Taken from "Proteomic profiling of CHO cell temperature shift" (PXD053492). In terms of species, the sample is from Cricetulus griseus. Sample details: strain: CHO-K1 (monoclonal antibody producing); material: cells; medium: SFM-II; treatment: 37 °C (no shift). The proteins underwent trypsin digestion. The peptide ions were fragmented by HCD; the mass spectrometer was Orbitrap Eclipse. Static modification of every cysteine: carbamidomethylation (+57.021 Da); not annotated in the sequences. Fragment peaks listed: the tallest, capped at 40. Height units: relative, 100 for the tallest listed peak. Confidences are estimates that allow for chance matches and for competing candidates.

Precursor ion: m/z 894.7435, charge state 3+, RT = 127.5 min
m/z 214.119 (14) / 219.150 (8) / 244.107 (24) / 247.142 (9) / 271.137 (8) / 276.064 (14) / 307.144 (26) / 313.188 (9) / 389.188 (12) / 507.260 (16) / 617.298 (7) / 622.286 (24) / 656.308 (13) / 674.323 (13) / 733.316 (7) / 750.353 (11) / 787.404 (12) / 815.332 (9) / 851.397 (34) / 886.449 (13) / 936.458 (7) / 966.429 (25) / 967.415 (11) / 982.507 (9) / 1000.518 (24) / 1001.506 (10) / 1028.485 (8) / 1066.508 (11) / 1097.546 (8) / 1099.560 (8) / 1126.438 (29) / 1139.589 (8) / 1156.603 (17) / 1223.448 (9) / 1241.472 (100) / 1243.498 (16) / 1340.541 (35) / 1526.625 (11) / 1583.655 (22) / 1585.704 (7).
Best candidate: LSGMLDGLVNVGWVDCDTQDSLCK (confidence 0.99)
PTMs: only the fixed ones | Elemental formula: C112H180N30O40S3 | Precursor error: -1.8 ppm | Share of listed intensity explained: 80% | Order taken from the database: L1-M4, L5-D6, V9-N10, S21-L22, C23-K24
Ion assignments:
307.144,y2
507.260,y4
622.286,y5
750.353,y6
851.397,y7
966.429,y8
1126.438,y9
1241.472,y10
1340.541,y11
1526.625,y12
1583.655,y13
389.188,b4
617.298,b6
674.323,b7
787.404,b8
1000.518,b10
1156.603,b12
733.316,y6-NH3
1223.448,y10-H2O
656.308,b7-H2O
982.507,b10-H2O
1139.589,b12-NH3
214.119,internal VN
244.107,internal GW
276.064,internal DC
313.188,internal VNV